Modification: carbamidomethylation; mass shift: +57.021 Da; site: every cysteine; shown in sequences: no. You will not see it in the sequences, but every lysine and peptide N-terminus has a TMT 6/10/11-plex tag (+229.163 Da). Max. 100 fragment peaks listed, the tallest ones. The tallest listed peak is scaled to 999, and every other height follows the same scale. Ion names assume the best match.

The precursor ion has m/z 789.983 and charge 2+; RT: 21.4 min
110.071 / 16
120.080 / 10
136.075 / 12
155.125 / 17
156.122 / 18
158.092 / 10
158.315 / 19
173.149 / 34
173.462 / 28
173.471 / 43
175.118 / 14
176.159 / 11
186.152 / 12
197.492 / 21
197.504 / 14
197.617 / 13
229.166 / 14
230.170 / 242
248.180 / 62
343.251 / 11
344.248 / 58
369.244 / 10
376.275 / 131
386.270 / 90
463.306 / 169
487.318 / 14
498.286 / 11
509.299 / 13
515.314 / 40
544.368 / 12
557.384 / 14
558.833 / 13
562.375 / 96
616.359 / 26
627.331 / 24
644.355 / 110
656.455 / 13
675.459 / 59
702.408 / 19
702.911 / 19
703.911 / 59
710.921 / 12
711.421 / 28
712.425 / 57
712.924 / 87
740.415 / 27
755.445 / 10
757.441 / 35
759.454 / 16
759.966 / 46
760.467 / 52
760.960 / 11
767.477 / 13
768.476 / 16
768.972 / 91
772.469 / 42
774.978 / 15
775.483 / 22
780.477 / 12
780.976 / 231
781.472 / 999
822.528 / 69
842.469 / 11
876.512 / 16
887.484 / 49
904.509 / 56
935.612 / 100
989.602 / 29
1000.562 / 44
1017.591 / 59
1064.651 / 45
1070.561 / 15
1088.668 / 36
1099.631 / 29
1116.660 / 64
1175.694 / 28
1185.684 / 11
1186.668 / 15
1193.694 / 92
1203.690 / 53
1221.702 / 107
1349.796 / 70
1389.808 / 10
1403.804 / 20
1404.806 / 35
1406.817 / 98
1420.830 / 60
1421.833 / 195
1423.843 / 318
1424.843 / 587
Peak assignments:
m/z 120.080: imm(F)
m/z 230.170: whole tag
m/z 376.275: y1
m/z 386.270: b1
m/z 463.306: y2
m/z 487.318: a2
m/z 498.286: b2-NH3
m/z 509.299: b6++
m/z 515.314: b2
m/z 544.368: y3-H2O
m/z 558.833: b7++
m/z 562.375: y3
m/z 616.359: a3
m/z 627.331: b3-NH3
m/z 644.355: b3
m/z 675.459: y4
m/z 740.415: b4-NH3
m/z 757.441: b4
m/z 780.976: p-H2O++
m/z 781.472: p-NH3++
m/z 822.528: y5
m/z 876.512: a5
m/z 887.484: b5-NH3
m/z 904.509: b5
m/z 935.612: y6
m/z 989.602: a6
m/z 1000.562: b6-NH3
m/z 1017.591: b6
m/z 1064.651: y7
m/z 1088.668: a7
m/z 1099.631: b7-NH3
m/z 1116.660: b7
m/z 1175.694: y8-H2O
m/z 1185.684: b8-H2O
m/z 1186.668: b8-NH3
m/z 1193.694: y8
m/z 1203.690: b8
Sequence: REELFIVSK
Certainty: confident, 99%
Not ruled out: none
Chemical formula: C67[13C]8H125N15[15N]2O19 | Share of listed intensity explained: 55% | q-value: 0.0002 | Order taken from the database: none

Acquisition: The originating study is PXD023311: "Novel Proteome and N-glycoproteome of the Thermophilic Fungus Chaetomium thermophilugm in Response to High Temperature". The sample was sourced from Thermochaetoides thermophila. Experimental condition: strain: CGMCC 3.17990; material: mycelium; medium: CCM medium; time: 3 days growth; temperature: 30, 50 and 55 °C mixed in one TMT set; fraction: 10. enzyme=trypsin. The mass spectrometer used was Q Exactive Plus, with HCD as the fragmentation method.